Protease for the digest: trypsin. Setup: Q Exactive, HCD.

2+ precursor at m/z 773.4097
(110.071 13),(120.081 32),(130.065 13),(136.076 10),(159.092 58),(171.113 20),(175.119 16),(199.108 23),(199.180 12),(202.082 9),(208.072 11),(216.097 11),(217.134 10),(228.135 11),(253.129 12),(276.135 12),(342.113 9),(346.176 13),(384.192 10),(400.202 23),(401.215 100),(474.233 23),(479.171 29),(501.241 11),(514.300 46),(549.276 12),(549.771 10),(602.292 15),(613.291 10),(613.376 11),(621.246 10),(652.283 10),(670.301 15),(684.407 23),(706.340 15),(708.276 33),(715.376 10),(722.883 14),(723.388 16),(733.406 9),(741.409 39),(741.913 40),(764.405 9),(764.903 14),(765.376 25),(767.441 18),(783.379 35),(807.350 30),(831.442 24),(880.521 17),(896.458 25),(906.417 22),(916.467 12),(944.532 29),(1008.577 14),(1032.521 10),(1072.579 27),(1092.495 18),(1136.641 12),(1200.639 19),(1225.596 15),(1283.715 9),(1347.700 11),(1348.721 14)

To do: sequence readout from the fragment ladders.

Precursor m/z 773.4097, charge 2+, neutral mass 1544.805 Da.

y series, C-terminal residue first, counted from water plus a proton (19.018):
y1 175.119: +156.101 = R
y3 401.215: +226.096 = tentatively E + P, order unknown
y4 514.300: +113.085 = L/I
y5 613.376: +99.076 = V
y6 684.407: +71.031 = A
y7 831.442: +147.035 = M(+15.99)
y8 944.532: +113.090 = L/I
y9 1072.579: +128.047 = Q
y10 1200.639: +128.060 = Q
y11 1347.700: +147.061 = F
What is left from the last y ion to MH+: 198.11 = tentatively P + T, order unknown

In the b series, reading runs from the N-terminus and begins at a proton (1.007):
b2 199.108: +198.101 = tentatively P + T, order unknown
b3 346.176: +147.068 = F
b4 474.233: +128.057 = Q
b5 602.292: +128.059 = Q
b6 715.376: +113.084 = L/I
b(n) 1032.521: +317.145 = residues left unassigned

These singly charged ions give only part of the sequence: <gap 198.101>FQQLM[Oxidation]AVL<gap 226.096>R. L = Leu or Ile.

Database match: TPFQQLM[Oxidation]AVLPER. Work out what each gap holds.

- TP: calculated 198.100, observed 198.101
- PE: calculated 226.095, observed 226.096
Peptide mass: 1544.802 Da (calculated).

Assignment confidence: confident
Peaks accounted for: y1 +R (175.119), y3 +PE (401.215), y4 +L (514.300), y5 +V (613.376), y6 +A (684.407), y7 +M[Oxidation] (831.442), y8 +L (944.532), y9 +Q (1072.579), y10 +Q (1200.639), y11 +F (1347.700), y12(2+) +P (722.883), b2 +TP (199.108), b3 +F (346.176), b4 +Q (474.233), b5 +Q (602.292), b6 +L (715.376), b9 +M[Oxidation]AV (1032.521), y3-NH3 (384.192), y7-CH4SO (767.441), y8-CH4SO (880.521), y10-CH4SO (1136.641), y11-CH4SO (1283.715), a2 (171.113), prec-CH4SO(2+) (741.409), prec-H2O(2+) (764.405), prec-NH3(2+) (764.903), int(FQ) (276.135), imm. F (120.081), y12(2+) M+1 (723.388), prec-CH4SO(2+) M+1 (741.913)